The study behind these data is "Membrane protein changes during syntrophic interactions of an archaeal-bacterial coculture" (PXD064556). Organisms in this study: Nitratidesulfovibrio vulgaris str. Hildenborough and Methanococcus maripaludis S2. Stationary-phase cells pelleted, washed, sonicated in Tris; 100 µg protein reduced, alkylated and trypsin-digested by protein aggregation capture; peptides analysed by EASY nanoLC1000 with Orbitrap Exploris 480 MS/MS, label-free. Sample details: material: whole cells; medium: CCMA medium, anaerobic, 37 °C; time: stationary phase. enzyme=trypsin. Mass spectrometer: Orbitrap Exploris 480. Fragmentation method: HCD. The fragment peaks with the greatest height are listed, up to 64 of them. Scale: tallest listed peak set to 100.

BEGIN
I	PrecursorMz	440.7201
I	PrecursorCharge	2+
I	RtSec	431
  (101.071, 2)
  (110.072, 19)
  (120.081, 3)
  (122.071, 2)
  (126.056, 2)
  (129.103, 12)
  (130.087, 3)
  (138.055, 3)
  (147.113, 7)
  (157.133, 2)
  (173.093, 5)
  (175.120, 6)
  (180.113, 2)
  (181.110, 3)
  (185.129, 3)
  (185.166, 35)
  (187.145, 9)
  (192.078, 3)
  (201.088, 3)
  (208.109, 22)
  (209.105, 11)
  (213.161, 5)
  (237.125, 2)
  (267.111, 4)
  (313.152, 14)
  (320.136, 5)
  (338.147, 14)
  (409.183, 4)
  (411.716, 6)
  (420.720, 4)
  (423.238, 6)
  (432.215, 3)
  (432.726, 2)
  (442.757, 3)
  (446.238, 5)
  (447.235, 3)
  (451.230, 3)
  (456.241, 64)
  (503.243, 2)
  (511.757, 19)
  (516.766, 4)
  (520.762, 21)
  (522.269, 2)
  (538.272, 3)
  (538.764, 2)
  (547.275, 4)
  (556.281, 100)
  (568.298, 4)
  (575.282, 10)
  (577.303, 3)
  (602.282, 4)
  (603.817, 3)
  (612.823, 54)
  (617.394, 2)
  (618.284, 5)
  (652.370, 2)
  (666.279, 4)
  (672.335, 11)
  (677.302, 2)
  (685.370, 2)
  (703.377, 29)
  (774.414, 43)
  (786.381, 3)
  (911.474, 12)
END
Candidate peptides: {"AHPEVDGR": "90%"}
Modifications: none
Elemental formula: C36H57N13O13
Calculated mass: 879.4199 Da
Error: +6.5 ppm
Share of listed intensity explained: 10%
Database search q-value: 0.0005
Source protein: PTS system, IIA component (DVU_1630, Q72BK5)
Ions assigned: y1 +R = 175.120 | y4 +VDG = 446.238 | y5 +E = 575.282 | y6 +P = 672.335 | b2 +AH = 209.105 | a2 = 181.110 | immonium H = 110.072